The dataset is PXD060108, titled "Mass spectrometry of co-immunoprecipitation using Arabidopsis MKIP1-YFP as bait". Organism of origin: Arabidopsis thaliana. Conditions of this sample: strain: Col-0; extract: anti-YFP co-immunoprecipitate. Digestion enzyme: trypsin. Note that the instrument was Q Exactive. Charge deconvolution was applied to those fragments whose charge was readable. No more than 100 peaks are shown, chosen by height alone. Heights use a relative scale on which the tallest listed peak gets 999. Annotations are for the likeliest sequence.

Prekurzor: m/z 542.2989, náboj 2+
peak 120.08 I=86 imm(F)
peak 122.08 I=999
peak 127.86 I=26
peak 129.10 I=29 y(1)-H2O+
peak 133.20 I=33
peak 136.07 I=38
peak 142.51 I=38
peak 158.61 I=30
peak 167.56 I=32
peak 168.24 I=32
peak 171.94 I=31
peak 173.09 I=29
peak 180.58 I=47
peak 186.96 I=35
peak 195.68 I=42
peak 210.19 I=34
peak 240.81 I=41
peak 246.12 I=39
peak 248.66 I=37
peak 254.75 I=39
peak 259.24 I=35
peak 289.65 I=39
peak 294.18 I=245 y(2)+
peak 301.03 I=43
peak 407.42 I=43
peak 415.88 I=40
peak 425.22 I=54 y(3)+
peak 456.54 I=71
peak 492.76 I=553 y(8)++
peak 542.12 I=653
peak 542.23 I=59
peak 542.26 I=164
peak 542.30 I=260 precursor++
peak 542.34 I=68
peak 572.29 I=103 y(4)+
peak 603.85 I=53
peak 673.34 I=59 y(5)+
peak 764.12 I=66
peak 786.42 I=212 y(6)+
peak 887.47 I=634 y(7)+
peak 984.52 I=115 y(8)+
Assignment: VPTITFMFK (prob. 99%)
Modified residues: none; Chemical formula: C53H82N10O12S; Explained intensity: 44%; Bond coverage: 7 of 8; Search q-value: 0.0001